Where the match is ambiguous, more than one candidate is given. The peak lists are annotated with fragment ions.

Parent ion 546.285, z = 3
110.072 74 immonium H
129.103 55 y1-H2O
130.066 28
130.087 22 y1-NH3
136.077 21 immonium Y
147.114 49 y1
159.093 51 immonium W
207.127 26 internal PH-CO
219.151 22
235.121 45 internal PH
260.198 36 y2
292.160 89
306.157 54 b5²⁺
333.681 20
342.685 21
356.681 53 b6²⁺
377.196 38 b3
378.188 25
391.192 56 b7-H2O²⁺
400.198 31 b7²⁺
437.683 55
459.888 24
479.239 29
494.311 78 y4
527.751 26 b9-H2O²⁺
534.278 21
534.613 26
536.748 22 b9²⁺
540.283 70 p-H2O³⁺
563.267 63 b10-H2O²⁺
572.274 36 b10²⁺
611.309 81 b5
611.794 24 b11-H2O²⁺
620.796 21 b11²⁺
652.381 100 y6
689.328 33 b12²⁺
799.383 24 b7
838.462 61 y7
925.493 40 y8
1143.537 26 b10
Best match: GYRPHTSWSAPHIK - 99%
Formula: C75H109N23O19
Backbone bonds with an ion: 10 of 13
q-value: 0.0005
Taxon: Acididesulfobacillus acetoxydans
Precursor neutral mass: 1635.833 Da
Cleavage: one end was not made by the enzyme

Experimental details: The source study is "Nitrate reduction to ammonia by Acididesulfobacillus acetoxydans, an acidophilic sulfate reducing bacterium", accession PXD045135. The sample is from Acididesulfobacillus acetoxydans. The peptides come from proteins digested with trypsin. Run on Orbitrap Exploris 480, fragmented with HCD.